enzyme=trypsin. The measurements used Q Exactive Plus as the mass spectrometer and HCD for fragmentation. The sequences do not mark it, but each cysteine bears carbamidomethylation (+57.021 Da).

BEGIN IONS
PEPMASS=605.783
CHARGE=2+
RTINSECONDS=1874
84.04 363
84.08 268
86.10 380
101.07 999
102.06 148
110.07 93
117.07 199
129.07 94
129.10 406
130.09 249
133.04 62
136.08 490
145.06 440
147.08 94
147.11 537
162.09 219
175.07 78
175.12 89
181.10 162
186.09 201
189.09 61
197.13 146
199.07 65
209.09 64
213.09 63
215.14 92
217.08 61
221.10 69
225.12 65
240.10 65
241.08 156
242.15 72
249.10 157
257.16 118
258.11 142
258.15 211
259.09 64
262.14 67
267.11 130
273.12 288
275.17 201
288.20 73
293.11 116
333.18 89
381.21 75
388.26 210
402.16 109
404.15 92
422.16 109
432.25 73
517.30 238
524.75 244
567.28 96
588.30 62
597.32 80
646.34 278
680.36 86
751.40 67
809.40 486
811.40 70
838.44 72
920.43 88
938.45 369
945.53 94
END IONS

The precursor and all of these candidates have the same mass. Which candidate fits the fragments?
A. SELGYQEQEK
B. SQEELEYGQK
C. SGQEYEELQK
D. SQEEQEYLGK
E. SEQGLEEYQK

C fits best. Matched ions (b and y): 2 for A, 2 for B, 10 for C, 1 for D and 6 for E.

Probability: 99%
Assignments: y1 147.11, y2 275.17, y3 388.26, y4 517.30, y5 646.34, y6 809.40, y7 938.45, b2 145.06, b3 273.12, b4 402.16, y1-H2O 129.10, y1-NH3 130.09, y2-H2O 257.16, y2-NH3 258.15, y7-H2O 920.43, y8-H2O²⁺ 524.75, a2 117.07, internal GQ 186.09, internal QE-H2O 240.10, internal EE-H2O 241.08, internal LQ 242.15, internal QE 258.11, internal EE 259.09, internal EY 293.11, internal EYE-H2O 404.15, internal EYE 422.16, immonium E-H2O 84.04, immonium K-NH3 84.08, immonium L/I 86.10, immonium Q 101.07, immonium E 102.06, immonium Y 136.08